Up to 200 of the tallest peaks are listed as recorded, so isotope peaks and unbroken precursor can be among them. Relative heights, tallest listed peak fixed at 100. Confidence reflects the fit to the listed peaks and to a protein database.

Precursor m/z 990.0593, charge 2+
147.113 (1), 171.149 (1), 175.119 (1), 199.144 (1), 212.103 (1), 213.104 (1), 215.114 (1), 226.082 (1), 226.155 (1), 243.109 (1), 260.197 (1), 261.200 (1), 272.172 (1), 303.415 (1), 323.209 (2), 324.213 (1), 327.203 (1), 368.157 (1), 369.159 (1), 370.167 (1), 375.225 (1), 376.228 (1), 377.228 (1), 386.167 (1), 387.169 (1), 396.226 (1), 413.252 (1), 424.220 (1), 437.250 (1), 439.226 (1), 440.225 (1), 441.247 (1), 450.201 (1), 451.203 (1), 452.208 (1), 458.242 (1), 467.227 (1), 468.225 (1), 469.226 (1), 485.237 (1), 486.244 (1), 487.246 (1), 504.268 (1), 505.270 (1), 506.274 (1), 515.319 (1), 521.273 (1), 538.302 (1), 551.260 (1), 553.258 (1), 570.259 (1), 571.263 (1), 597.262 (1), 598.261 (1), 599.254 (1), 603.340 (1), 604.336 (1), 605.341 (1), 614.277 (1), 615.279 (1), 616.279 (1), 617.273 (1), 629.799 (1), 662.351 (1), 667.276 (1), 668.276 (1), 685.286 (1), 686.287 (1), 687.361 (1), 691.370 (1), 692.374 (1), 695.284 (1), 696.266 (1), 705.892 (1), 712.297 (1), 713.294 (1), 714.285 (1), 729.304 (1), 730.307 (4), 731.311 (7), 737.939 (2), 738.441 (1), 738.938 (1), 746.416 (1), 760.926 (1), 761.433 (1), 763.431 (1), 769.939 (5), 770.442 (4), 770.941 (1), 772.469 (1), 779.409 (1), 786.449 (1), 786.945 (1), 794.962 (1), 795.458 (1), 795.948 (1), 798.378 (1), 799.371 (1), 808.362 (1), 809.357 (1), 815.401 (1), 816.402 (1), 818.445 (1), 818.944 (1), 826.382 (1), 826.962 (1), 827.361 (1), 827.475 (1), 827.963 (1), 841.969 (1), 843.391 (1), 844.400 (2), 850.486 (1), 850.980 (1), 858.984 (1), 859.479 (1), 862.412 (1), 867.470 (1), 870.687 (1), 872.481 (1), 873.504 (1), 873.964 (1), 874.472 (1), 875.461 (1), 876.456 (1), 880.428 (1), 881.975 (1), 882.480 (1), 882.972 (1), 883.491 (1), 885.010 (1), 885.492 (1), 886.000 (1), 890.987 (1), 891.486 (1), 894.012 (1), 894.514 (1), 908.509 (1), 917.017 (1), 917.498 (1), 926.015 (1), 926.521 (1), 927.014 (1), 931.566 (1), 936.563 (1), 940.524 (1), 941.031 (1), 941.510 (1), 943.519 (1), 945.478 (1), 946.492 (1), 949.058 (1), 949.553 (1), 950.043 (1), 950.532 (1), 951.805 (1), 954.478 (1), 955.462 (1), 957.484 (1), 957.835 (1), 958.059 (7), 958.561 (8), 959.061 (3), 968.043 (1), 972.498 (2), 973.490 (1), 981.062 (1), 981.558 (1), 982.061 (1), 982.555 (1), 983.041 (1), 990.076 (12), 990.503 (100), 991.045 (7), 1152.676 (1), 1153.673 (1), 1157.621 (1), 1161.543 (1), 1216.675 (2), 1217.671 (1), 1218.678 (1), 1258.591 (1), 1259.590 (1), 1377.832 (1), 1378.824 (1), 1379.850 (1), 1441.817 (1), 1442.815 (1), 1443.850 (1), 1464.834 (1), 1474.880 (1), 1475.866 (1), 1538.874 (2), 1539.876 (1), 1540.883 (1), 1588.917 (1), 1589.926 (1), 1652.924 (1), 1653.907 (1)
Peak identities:
y1 +K	147.113
y5	515.319
y7 +TR	772.469
y11	1216.675
y13 +PK	1441.817
y14 +P	1538.874
y14++	769.939
y15 +N	1652.924
y15++	826.962
y16++ +Q	890.987
y17++ +V	940.524
b2 +VV	199.144
b3 +Q	327.203
b4 +N	441.247
b5 +P	538.302
b11++	604.336
b16++	867.470
b17++ +V	917.017
y11-CH4SO	1152.676
y13-CH4SO	1377.832
y14-CH4SO	1474.880
y14-CH4SO++	737.939
y14-H2O++	760.926
y14-NH3++	761.433
y15-CH4SO	1588.917
y15-CH4SO++	794.962
y15-NH3++	818.445
y16-NH3++	882.480
b4-NH3	424.220
b5-NH3	521.273
b7-NH3	746.416
a2	171.149
a4	413.252
precursor-CH4SO++	958.059
precursor-H2O++	981.062
precursor-NH3++	981.558
PPK internal	323.209
NPPK internal	437.250
PPK internal iso1	324.213
y14-CH4SO++ iso1	738.441
y14-CH4SO++ iso2	738.938
y14++ iso1	770.442
y14++ iso2	770.941
y15-CH4SO++ iso1	795.458
y15-NH3++ iso1	818.944
y16++ iso1	891.486
y17++ iso1	941.031
precursor-CH4SO++ iso1	958.561
precursor-CH4SO++ iso2	959.061
precursor-NH3++ iso1	982.061
precursor-NH3++ iso2	982.555
y11-CH4SO iso1	1153.673
y11 iso1	1217.671
y11 iso2	1218.678
y13-CH4SO iso1	1378.824
y13 iso1	1442.815
y14 iso1	1539.876
y14 iso2	1540.883
y15-CH4SO iso1	1589.926
Assignment: VVQNPPKPVM(+15.99)TTRPTAVK
Match probability: 0.99
Competing matches: none
Precursor mass error: +0.3 ppm | Cleavages seen: 10 of 17 | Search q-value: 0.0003 | Protein: Formin-binding protein 4 (FNBP4, Q8N3X1) | Measured neutral mass: 1978.104 Da

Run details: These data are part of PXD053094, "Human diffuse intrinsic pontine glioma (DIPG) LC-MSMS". Sample from Homo sapiens. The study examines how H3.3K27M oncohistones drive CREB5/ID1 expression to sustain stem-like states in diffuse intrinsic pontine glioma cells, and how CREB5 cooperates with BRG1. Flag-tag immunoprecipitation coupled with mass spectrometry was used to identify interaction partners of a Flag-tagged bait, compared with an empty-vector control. Sample details: material: anti-Flag immunoprecipitate from whole-cell lysate; extract: Flag affinity pull-down, SDS-PAGE gel bands. Cleaved with trypsin. MS instrument: Q Exactive HF | fragmentation: HCD.